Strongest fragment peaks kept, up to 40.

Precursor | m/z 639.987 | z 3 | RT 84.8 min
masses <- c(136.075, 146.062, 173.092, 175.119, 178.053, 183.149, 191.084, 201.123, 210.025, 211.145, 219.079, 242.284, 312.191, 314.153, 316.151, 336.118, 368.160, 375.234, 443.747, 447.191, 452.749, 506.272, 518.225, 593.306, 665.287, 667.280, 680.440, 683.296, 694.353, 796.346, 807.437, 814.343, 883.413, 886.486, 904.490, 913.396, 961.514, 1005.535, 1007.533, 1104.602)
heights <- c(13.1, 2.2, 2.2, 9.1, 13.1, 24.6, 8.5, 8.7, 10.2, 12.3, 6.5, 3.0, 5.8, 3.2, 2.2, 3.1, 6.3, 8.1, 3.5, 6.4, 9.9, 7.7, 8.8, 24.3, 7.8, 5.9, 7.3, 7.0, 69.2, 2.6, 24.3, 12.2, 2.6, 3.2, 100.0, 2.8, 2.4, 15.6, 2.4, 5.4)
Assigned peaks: 175.119 -> y(1) | 375.234 -> y(3) | 506.272 -> y(4) | 593.306 -> y(5) | 694.353 -> y(6) | 807.437 -> y(7) | 904.490 -> y(8) | 452.749 -> y(8) 2+ | 1005.535 -> y(9) | 1104.602 -> y(10) | 219.079 -> b(2) | 447.191 -> b(4) | 667.280 -> b(6) | 814.343 -> b(7) | 886.486 -> y(8)-H2O | 443.747 -> y(8)-H2O 2+ | 314.153 -> b(3)-H2O | 191.084 -> a(2) | 183.149 -> PL-CO internal | 201.123 -> SL internal | 211.145 -> PL internal | 312.191 -> TPL internal | 316.151 -> SLD internal | 336.118 -> DYG internal | 368.160 -> YGF internal | 136.075 -> immonium Y
Candidates:
1) MSLDYGFVTPLTSMSIR (0.99)
Molecular formula: C85H136N20O26S2
Intensity explained: 84%
Bond coverage: 12 of 16
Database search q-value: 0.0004
Organism: Homo sapiens
Observed mass: 1916.939 Da

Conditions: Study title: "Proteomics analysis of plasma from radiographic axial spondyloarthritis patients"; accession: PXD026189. The sample was taken from Homo sapiens. Sample conditions: material: depleted plasma; time: baseline; treatment: none (pre-treatment); clinical group: axial spondyloarthritis, responder. Proteins were subjected to digestion with trypsin. Instrument: Q Exactive HF.